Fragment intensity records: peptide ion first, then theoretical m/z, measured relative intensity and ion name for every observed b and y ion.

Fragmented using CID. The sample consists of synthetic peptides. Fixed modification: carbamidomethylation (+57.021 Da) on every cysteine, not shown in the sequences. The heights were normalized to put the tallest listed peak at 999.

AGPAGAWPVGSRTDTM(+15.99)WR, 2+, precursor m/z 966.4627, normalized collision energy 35
297.156[2] b4
354.177[10] b5
361.198[9] y2
425.214[14] b6
508.234[3] y3
554.288[4] b12²⁺
563.259[1] y9²⁺
604.812[4] b13²⁺
609.281[91] y4
611.294[50] b7
661.320[13] y11²⁺
662.326[7] b14²⁺
708.346[7] b8
712.849[2] b15²⁺
724.308[10] y5
789.878[25] y13²⁺
807.415[15] b9
825.356[10] y6
853.907[999] y15²⁺
864.436[5] b10
879.407[5] b17²⁺
951.468[14] b11
981.457[1] y7
1068.489[2] y8
1107.569[8] b12
1125.511[9] y9
1208.617[5] b13
1224.579[4] y10
1321.632[4] y11
1323.644[134] b14
1424.692[2] b15
1507.711[4] y12
1571.727[2] b16
1578.748[6] y13
1706.807[17] y15
1757.806[2] b17

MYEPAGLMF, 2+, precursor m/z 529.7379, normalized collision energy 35
166.086[414] y1
295.111[169] b2
297.127[20] y2
410.211[35] y3
424.154[427] b3
467.232[85] y4
521.206[999] b4
538.269[10] y5
592.244[152] b5
635.322[65] y6
649.265[33] b6
764.365[246] y7
893.390[731] b8
927.428[8] y8

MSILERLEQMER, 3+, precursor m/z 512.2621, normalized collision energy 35
175.119[21] y1
218.105[4] y3²⁺
219.080[76] b2
282.134[9] y4²⁺
304.162[16] y2
332.164[45] b3
365.699[17] b6²⁺
403.197[27] y6²⁺
422.241[133] b7²⁺
435.202[40] y3
445.248[63] b4
481.248[68] y7²⁺
486.763[53] b8²⁺
545.769[176] y8²⁺
550.792[16] b9²⁺
563.261[211] y4
574.291[12] b5
602.311[681] y9²⁺
616.312[23] b10²⁺
658.853[927] y10²⁺
680.834[25] b11²⁺
692.303[24] y5
702.369[999] y11²⁺
730.392[17] b6
805.387[11] y6
843.476[25] b7
972.518[5] b8
1100.577[2] b9
1203.615[1] y9

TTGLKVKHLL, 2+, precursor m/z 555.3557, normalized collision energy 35
203.103[64] b2
245.186[70] y2
251.155[267] b5²⁺
260.124[33] b3
305.208[2] y5²⁺
369.255[9] y6²⁺
373.208[56] b4
382.245[212] y3
425.797[34] y7²⁺
433.266[58] b8²⁺
454.308[291] y8²⁺
489.808[999] b9²⁺
501.303[44] b5
504.832[68] y9²⁺
510.340[89] y4
600.372[115] b6
609.408[88] y5
728.466[238] b7
737.503[123] y6
850.587[20] y7
865.525[22] b8
907.609[108] y8
978.609[10] b9
1008.656[4] y9